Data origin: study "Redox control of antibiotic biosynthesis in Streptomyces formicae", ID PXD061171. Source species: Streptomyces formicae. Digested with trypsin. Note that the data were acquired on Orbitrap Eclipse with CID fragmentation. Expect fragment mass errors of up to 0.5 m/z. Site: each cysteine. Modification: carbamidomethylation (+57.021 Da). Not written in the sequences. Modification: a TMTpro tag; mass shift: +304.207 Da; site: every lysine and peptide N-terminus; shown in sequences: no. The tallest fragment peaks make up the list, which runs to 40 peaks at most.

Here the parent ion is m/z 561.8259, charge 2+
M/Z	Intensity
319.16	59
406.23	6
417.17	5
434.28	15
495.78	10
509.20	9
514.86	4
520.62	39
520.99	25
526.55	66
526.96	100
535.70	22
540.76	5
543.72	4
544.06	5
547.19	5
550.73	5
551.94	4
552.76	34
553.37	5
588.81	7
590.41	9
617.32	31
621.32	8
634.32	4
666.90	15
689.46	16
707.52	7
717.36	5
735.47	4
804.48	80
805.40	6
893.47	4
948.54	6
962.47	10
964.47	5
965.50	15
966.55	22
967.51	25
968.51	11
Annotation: 804.48 is b5, 319.16 is y3, 552.76 is parent-H2O++, 689.46 is b4, 434.28 is y4, 590.41 is b3, 406.23 is b1, 805.40 is b5 isotope, 948.54 is b7, 717.36 is y7, 417.17 is y4-NH3
Best match: TLAVDGSR (0.99)
PTMs: only the fixed ones; Calculated mass: 1121.6365 Da; Error: +0.6 ppm; Bond coverage: 5 of 7; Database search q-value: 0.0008; Protein match: Acylhydrolase (KY5_6656c, A0A291QJN2); Protein positions: 79-86; Taxon: Streptomyces formicae; Order not fixed by the main ion series: L2-A3, G6-S7